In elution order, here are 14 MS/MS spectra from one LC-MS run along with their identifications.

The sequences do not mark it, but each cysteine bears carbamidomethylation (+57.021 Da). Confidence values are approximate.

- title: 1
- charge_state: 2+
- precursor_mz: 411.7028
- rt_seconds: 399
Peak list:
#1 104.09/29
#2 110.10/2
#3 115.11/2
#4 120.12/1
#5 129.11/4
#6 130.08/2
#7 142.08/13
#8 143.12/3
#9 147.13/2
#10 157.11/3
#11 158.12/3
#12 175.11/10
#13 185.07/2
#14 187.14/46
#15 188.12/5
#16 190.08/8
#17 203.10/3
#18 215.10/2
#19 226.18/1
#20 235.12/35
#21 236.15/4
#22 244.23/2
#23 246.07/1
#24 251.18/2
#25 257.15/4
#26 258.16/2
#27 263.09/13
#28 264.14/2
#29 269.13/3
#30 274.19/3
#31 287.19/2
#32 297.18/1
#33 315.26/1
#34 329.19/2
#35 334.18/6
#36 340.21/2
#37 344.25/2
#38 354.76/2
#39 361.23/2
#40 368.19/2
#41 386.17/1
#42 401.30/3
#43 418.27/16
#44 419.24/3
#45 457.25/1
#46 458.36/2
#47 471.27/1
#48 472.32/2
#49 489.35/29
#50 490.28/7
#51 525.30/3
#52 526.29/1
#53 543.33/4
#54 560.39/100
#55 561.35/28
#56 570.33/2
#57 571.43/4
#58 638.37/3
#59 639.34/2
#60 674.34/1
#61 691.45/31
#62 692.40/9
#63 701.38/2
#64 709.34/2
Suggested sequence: MMAAGSVR, 0.99
Precursor mass error: +2.8 ppm
Species: Nitrosopumilus maritimus
Peak assignments: 157.11 = y1-H2O; 175.11 = y1; 235.12 = a2; 257.15 = y2-NH3; 263.09 = b2; 274.19 = y2; 334.18 = b3; 401.30 = y4-NH3; 418.27 = y4; 419.24 = y4 13C; 489.35 = y5; 490.28 = y5 13C; 543.33 = y6-NH3; 560.39 = y6; 561.35 = y6 13C; 691.45 = y7; 692.40 = y7 13C

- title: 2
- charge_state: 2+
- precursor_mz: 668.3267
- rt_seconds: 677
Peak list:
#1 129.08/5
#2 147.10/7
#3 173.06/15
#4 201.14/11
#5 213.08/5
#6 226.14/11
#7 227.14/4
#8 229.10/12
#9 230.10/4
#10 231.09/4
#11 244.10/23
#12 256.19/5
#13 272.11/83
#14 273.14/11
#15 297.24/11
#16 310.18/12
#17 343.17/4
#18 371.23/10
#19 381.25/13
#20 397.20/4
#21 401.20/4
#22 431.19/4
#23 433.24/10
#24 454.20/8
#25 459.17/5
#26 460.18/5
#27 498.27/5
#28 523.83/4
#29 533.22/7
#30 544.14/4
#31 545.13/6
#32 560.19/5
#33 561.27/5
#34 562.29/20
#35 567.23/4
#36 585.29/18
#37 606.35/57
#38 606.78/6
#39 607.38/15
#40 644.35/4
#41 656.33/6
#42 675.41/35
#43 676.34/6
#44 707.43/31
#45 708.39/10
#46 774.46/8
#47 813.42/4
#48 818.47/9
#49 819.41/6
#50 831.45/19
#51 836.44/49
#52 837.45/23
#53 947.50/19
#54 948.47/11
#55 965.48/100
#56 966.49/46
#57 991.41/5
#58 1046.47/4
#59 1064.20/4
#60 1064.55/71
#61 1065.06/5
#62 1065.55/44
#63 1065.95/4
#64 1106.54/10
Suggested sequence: DGVVEETPQAYK, 0.99
Precursor mass error: +2.6 ppm
Species: Nitrosopumilus maritimus
Peak assignments: 129.08 = y1-H2O; 147.10 = y1; 173.06 = b2; 244.10 = a3; 272.11 = b3; 310.18 = y2; 343.17 = a4; 371.23 = b4; 381.25 = y3; 606.35 = y5; 707.43 = y6; 708.39 = y6 13C; 818.47 = y7-H2O; 836.44 = y7; 837.45 = y7 13C; 947.50 = y8-H2O; 965.48 = y8; 966.49 = y8 13C; 1046.47 = y9-H2O; 1064.55 = y9

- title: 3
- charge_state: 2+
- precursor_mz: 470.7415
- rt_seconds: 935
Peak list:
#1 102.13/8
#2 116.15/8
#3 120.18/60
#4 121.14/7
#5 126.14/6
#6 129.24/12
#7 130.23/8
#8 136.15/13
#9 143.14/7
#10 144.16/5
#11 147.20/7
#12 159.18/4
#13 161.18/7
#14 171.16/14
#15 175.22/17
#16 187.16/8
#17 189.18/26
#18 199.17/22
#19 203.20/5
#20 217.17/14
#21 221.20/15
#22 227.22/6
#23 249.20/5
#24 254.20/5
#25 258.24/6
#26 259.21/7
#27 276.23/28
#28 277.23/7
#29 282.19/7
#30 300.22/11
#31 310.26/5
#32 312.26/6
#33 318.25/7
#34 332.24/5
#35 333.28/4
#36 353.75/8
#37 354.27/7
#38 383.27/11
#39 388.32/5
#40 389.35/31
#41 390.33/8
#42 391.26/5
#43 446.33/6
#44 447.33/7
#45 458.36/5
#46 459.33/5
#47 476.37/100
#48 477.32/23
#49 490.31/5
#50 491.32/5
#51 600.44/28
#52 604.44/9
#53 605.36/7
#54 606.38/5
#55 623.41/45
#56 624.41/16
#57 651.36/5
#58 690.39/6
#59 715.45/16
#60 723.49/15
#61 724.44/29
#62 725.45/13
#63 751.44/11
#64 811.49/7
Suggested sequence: ESTFSLTR, 0.99
Precursor mass error: +2.4 ppm
Species: Nitrosopumilus maritimus
Peak assignments: 102.13 = a1; 120.18 = immonium F; 175.22 = y1; 189.18 = a2; 199.17 = b2-H2O; 217.17 = b2; 258.24 = y2-H2O; 259.21 = y2-NH3; 276.23 = y2; 300.22 = b3-H2O; 312.26 = y5 2+; 318.25 = b3; 353.75 = y6-H2O 2+; 389.35 = y3; 390.33 = y3 13C; 447.33 = b4-H2O; 458.36 = y4-H2O; 476.37 = y4; 477.32 = y4 13C; 623.41 = y5; 624.41 = y5 13C; 724.44 = y6; 725.45 = y6 13C; 811.49 = y7

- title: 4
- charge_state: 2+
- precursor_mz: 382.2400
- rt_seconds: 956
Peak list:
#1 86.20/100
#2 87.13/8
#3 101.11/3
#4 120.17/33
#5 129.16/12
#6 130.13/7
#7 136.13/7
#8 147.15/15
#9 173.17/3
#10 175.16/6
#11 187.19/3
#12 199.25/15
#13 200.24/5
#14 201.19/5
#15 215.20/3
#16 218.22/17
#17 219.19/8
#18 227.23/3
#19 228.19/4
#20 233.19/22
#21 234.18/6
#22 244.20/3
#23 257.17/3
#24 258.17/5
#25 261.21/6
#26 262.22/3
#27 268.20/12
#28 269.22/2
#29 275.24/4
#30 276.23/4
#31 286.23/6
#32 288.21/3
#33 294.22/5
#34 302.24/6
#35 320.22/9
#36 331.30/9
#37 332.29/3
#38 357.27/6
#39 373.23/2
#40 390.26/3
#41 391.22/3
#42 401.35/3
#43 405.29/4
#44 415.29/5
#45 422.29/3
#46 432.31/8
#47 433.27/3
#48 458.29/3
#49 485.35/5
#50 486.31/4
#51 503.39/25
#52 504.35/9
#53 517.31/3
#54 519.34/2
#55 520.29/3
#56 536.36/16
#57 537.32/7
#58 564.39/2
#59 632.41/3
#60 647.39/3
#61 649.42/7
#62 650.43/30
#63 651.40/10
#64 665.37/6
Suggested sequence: IFATLAK, 0.99
Precursor mass error: +1.9 ppm
Species: Nitrosopumilus maritimus
Peak assignments: 120.17 = immonium F; 129.16 = y1-H2O; 147.15 = y1; 201.19 = y2-NH3; 218.22 = y2; 233.19 = a2; 261.21 = b2; 331.30 = y3; 332.29 = b3; 432.31 = y4; 485.35 = y5-H2O; 503.39 = y5; 504.35 = y5 13C; 632.41 = y6-H2O; 650.43 = y6; 651.40 = y6 13C

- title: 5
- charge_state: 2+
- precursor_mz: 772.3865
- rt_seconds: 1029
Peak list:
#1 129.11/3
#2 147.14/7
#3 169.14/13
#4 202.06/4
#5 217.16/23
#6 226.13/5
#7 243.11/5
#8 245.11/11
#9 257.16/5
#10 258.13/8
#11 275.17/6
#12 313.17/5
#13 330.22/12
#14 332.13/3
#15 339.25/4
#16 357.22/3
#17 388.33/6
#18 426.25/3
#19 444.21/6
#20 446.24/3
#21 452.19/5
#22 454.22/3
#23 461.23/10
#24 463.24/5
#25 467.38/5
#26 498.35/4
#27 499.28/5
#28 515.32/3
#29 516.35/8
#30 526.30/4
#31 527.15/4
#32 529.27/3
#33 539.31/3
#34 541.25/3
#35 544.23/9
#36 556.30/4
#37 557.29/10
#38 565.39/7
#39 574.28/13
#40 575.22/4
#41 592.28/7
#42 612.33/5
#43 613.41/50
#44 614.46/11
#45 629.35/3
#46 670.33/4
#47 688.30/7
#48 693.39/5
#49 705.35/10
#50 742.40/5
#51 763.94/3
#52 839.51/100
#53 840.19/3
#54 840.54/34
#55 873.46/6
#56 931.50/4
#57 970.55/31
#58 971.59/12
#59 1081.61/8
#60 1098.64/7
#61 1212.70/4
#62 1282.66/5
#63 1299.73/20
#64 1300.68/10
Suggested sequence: IMSNQMPEPQIQK, 0.99
Precursor mass error: +3.2 ppm
Species: Nitrosopumilus maritimus
Peak assignments: 129.11 = y1-H2O; 147.14 = y1; 217.16 = a2; 245.11 = b2; 257.16 = y2-H2O; 258.13 = y2-NH3; 275.17 = y2; 332.13 = b3; 388.33 = y3; 446.24 = b4; 498.35 = y4-H2O; 499.28 = y4-NH3; 516.35 = y4; 556.30 = b5-H2O; 557.29 = b5-NH3; 574.28 = b5; 575.22 = b5 13C; 613.41 = y5; 614.46 = y5 13C; 688.30 = b6-NH3; 705.35 = b6; 742.40 = y6; 839.51 = y7; 931.50 = b8; 970.55 = y8; 971.59 = y8 13C; 1081.61 = y9-NH3; 1098.64 = y9; 1212.70 = y10; 1282.66 = y11-NH3; 1299.73 = y11; 1300.68 = y11 13C

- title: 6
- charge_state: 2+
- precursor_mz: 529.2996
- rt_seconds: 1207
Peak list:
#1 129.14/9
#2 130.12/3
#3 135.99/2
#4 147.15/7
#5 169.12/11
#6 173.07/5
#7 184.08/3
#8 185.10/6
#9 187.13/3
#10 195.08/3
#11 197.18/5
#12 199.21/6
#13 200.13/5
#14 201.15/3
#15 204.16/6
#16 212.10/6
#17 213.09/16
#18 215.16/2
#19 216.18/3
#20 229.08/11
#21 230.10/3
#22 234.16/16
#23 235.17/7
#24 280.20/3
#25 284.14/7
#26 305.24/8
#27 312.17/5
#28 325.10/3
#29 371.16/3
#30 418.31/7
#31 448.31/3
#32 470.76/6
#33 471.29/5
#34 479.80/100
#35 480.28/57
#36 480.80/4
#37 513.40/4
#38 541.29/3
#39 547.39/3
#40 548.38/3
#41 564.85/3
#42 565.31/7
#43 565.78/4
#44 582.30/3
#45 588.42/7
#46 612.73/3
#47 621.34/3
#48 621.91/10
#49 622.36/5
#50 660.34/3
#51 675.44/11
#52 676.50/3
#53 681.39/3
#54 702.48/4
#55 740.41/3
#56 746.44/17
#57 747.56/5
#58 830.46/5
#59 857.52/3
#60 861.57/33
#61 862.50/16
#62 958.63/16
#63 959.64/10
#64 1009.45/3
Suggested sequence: VPDASGILTGK, 0.99
Precursor mass error: +2.9 ppm
Species: Nitrosopumilus maritimus
Peak assignments: 129.14 = y1-H2O; 147.15 = y1; 169.12 = a2; 187.13 = y2-NH3; 197.18 = b2; 204.16 = y2; 284.14 = a3; 305.24 = y3; 312.17 = b3; 418.31 = y4; 479.80 = y10 2+; 513.40 = y5-H2O; 588.42 = y6; 622.36 = b7-H2O; 675.44 = y7; 676.50 = y7 13C; 746.44 = y8; 747.56 = y8 13C; 861.57 = y9; 862.50 = y9 13C; 958.63 = y10; 959.64 = y10 13C

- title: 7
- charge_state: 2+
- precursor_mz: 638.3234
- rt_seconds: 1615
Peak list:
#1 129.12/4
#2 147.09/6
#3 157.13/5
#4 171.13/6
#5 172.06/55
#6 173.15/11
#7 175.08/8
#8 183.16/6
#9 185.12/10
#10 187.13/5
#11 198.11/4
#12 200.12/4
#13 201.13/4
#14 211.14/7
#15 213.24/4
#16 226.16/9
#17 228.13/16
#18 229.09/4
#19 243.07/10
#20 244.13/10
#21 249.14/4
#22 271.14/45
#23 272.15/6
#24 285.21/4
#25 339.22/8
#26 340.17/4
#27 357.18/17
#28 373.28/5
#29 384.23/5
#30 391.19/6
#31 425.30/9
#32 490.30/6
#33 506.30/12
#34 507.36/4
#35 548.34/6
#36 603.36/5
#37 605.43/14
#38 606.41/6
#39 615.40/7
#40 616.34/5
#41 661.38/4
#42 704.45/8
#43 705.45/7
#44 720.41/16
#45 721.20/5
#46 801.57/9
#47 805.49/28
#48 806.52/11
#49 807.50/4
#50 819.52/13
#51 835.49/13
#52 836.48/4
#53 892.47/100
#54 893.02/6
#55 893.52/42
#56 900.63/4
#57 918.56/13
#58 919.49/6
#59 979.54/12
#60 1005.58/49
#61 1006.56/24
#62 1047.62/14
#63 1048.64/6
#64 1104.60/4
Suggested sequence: GNVLGDDVSMIR, 0.99
Precursor mass error: +2.6 ppm
Species: Nitrosopumilus maritimus
Peak assignments: 157.13 = y1-H2O; 172.06 = b2; 175.08 = y1; 243.07 = a3; 271.14 = b3; 384.23 = b4; 506.30 = y4; 507.36 = y4 13C; 605.43 = y5; 606.41 = y5 13C; 720.41 = y6; 835.49 = y7; 836.48 = y7 13C; 892.47 = y8; 1005.58 = y9; 1006.56 = y9 13C; 1104.60 = y10

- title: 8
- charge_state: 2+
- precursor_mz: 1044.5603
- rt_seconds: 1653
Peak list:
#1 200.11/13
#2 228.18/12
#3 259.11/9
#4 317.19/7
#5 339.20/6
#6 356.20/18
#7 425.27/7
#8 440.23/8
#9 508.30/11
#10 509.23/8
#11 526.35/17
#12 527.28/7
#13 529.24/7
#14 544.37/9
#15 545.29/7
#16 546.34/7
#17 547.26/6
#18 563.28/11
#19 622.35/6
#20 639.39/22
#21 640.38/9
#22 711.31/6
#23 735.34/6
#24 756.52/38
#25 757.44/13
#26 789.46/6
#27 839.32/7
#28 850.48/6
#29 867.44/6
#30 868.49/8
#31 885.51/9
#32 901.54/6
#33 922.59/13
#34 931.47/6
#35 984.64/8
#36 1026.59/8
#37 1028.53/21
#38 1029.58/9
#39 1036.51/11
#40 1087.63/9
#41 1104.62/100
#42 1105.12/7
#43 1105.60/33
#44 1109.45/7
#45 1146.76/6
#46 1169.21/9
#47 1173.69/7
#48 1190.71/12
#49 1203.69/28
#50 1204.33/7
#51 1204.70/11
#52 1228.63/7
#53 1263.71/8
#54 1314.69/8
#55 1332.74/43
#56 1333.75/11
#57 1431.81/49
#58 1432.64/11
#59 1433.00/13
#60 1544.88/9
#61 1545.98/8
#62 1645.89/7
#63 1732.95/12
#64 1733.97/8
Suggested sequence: NLQSTIVEVPNHPINDLGK, 0.99
Precursor mass error: +2.4 ppm
Species: Nitrosopumilus maritimus
Peak assignments: 200.11 = a2; 228.18 = b2; 317.19 = y3; 339.20 = b3-NH3; 356.20 = b3; 425.27 = b4-H2O; 526.35 = b5-H2O; 529.24 = y5-NH3; 544.37 = b5; 546.34 = y5; 639.39 = b6-H2O; 756.52 = y7 or b7; 867.44 = b8-H2O; 868.49 = b8-NH3; 885.51 = b8; 984.64 = b9; 1087.63 = y10-NH3; 1104.62 = y10; 1203.69 = y11; 1332.74 = y12; 1333.75 = y12 13C; 1431.81 = y13; 1432.64 = y13 13C; 1544.88 = y14; 1545.98 = y14 13C; 1645.89 = y15; 1732.95 = y16; 1733.97 = y16 13C

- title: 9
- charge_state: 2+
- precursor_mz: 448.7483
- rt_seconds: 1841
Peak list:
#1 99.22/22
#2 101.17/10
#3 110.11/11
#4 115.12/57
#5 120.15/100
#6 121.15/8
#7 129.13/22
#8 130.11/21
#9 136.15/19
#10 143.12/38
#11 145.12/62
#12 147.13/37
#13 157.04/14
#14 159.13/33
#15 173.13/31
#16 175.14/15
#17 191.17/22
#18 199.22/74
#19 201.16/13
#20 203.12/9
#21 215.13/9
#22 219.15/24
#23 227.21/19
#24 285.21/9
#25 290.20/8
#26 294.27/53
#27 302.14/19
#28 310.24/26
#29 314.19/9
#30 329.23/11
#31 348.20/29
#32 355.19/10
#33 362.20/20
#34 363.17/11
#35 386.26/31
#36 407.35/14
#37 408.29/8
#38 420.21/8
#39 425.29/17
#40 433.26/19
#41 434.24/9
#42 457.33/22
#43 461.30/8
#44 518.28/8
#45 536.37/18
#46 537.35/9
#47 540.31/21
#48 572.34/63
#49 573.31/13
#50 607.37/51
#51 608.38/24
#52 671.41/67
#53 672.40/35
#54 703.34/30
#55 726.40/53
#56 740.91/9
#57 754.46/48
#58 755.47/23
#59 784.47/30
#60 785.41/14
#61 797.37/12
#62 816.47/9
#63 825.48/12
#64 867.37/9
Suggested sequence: AAFAEIFK, 0.99
Precursor mass error: +1.9 ppm
Species: Nitrosopumilus maritimus
Peak assignments: 115.12 = a2; 120.15 = immonium F; 129.13 = y1-H2O; 143.12 = b2; 147.13 = y1; 290.20 = b3; 294.27 = y2; 407.35 = y3; 518.28 = y4-H2O; 536.37 = y4; 607.37 = y5; 608.38 = y5 13C; 754.46 = y6; 755.47 = y6 13C; 825.48 = y7

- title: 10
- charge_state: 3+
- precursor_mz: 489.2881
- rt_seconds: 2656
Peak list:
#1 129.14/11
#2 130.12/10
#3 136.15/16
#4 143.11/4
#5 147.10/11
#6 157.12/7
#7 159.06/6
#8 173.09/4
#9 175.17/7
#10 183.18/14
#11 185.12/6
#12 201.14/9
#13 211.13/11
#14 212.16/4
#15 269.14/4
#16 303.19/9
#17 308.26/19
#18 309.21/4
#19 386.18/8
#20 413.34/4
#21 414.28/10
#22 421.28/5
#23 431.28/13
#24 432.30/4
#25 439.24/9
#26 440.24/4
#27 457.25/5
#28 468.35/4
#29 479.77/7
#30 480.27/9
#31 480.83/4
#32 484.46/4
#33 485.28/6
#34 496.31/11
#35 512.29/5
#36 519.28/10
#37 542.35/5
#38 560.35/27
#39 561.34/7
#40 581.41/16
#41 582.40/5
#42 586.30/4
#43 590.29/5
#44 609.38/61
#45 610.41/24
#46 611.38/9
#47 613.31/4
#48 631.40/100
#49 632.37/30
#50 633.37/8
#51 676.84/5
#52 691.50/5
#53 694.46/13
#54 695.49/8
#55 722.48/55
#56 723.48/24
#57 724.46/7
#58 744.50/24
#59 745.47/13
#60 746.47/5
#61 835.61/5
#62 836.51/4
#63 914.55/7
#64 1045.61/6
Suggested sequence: IPPIMGLIAEQGVK, 0.99
Precursor mass error: +3.4 ppm
Species: Nitrosopumilus maritimus
Peak assignments: 129.14 = y1-H2O; 147.10 = y1; 183.18 = a2; 211.13 = b2; 303.19 = y3; 308.26 = b3; 413.34 = y4-H2O; 414.28 = y4-NH3; 421.28 = b4; 431.28 = y4; 432.30 = y4 13C; 542.35 = y5-H2O; 560.35 = y5; 561.34 = y5 13C; 581.41 = a6; 609.38 = b6; 610.41 = b6 13C; 613.31 = y6-H2O; 631.40 = y6; 632.37 = y6 13C; 676.84 = y13 2+; 722.48 = b7; 723.48 = b7 13C; 744.50 = y7; 745.47 = y7 13C; 835.61 = b8; 914.55 = y9; 1045.61 = y10

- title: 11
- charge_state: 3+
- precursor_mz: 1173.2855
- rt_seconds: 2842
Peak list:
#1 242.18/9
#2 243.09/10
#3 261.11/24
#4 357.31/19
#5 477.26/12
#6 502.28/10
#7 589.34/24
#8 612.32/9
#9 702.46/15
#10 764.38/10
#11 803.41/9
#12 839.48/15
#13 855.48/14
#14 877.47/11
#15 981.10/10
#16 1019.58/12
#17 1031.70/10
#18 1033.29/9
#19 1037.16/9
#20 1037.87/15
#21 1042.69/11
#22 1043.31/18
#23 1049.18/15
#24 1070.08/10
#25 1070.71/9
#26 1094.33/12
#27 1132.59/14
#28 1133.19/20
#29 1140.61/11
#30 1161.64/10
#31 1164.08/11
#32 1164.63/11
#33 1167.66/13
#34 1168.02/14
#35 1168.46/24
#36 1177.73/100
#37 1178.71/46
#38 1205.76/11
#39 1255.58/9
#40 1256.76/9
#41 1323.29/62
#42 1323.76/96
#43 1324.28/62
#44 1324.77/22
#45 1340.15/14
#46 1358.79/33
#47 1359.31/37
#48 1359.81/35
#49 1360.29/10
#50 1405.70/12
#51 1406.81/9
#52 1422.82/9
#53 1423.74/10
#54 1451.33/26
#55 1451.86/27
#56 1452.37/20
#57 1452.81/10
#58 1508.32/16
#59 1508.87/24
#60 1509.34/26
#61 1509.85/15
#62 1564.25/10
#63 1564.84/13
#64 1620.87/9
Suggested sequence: EMIQNGQAPSQFILRPEVAQVILDHPKPFVD with an M+1 precursor, 0.90
Peak assignments: 243.09 = b2-H2O; 261.11 = b2; 477.26 = y4; 502.28 = b4; 702.46 = y6; 839.48 = y7; 1037.16 = y18 2+; 1323.29 = y23 2+; 1340.15 = b24 2+; 1358.79 = y24 2+; 1422.82 = y25 2+; 1451.33 = y26 2+; 1508.32 = y27 2+

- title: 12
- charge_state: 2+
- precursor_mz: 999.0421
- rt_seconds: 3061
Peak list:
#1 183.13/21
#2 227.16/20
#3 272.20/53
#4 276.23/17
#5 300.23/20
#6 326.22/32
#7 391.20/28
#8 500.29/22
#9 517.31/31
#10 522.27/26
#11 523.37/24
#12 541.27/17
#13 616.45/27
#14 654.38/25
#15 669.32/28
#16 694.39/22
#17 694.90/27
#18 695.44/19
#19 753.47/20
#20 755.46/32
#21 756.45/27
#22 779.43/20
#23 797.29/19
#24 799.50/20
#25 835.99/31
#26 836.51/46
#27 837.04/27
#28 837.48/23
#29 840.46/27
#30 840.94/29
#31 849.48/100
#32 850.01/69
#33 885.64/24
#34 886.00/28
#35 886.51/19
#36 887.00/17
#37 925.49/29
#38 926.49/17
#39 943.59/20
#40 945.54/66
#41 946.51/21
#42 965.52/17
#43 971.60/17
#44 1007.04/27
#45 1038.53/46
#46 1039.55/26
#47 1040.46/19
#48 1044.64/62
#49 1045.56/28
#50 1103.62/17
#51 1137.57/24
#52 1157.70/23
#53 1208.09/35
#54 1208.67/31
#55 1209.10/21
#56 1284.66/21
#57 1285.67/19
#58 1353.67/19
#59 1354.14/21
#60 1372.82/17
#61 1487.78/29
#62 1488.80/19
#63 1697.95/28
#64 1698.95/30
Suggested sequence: WLPIDNTIVSELVQQNK, 0.99
Precursor mass error: +3.4 ppm
Species: Nitrosopumilus maritimus
Peak assignments: 272.20 = a2; 300.23 = b2; 500.29 = y4-NH3; 517.31 = y4; 616.45 = y5; 840.46 = b7; 849.48 = y15 2+; 945.54 = y8; 946.51 = y8 13C; 1044.64 = y9; 1045.56 = y9 13C; 1157.70 = y10; 1372.82 = y12; 1487.78 = y13; 1488.80 = y13 13C; 1697.95 = y15; 1698.95 = y15 13C

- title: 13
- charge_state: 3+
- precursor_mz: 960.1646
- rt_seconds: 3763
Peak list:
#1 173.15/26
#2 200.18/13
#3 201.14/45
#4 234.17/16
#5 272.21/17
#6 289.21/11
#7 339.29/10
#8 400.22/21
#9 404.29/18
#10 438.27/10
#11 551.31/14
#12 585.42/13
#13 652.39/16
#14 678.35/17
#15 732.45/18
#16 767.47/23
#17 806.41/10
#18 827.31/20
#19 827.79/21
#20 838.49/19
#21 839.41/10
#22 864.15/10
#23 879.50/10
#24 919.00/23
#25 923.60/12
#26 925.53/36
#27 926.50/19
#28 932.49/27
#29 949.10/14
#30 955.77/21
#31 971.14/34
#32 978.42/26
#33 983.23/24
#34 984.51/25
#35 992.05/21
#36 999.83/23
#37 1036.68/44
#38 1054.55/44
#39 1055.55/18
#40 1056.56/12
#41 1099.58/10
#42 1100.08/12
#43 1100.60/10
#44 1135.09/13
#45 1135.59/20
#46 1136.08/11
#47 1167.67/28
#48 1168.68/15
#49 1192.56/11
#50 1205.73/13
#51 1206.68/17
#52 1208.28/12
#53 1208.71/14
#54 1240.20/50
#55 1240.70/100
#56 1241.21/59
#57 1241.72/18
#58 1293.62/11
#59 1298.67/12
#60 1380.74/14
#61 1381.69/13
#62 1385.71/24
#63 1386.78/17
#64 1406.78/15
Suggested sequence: SLAQPIAVDDVISYLAESLSKPETM[Oxidation]GK, 0.90
Precursor mass error: +1.3 ppm
Species: Nitrosopumilus maritimus
Peak assignments: 173.15 = a2; 201.14 = b2; 272.21 = b3; 400.22 = b4; 678.35 = y6; 806.41 = y7; 827.31 = y23 3+; 1036.68 = b20 2+; 1099.58 = y20 2+; 1135.09 = y21 2+; 1240.20 = y23 2+; 1293.62 = y12; 1406.78 = y13

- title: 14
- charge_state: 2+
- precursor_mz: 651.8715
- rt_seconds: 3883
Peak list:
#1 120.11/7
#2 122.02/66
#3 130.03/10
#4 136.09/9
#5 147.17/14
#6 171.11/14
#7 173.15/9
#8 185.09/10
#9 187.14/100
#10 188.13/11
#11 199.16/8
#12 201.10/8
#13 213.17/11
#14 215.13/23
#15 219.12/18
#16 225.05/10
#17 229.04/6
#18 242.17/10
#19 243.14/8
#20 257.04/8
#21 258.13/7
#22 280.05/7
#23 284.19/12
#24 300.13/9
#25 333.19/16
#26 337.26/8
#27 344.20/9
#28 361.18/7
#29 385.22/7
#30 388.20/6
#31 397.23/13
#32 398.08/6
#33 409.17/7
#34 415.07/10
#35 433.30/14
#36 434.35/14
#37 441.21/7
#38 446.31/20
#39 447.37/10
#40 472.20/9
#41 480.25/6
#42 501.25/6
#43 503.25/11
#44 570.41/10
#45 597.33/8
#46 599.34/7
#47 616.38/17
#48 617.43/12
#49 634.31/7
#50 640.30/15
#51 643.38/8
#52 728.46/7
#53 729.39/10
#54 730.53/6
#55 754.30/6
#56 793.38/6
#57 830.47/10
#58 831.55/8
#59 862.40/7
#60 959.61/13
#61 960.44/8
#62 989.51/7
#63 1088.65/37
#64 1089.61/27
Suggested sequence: TIEETLGILWK, 0.99
Precursor mass error: +4.1 ppm
Species: Nitrosopumilus maritimus
Peak assignments: 130.03 = y1-NH3; 147.17 = y1; 187.14 = a2; 215.13 = b2; 333.19 = y2; 344.20 = b3; 446.31 = y3; 480.25 = y8 2+; 599.34 = y5-NH3; 616.38 = y5; 729.39 = y6; 830.47 = y7; 959.61 = y8; 960.44 = y8 13C; 1088.65 = y9; 1089.61 = y9 13C

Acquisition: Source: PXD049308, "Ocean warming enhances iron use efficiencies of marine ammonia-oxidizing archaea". Sample from Nitrosopumilus maritimus SCM1. The study asks how growth temperature and iron availability interact to shape iron requirements and iron use efficiency in the marine ammonia-oxidizing archaeon Nitrosopumilus maritimus SCM1. Cultures were grown at 23, 27 and 32 °C under low-iron (250 nM) and high-iron (1.25 µM) conditions, and whole-cell proteomes were compared. The sample: strain: SCM1; material: whole cells; medium: trace metal clean medium with 1 mM ammonia. Protease: trypsin. The instrument in this experiment was Orbitrap Fusion. Fragment masses are of low resolution, good to about 0.5 m/z.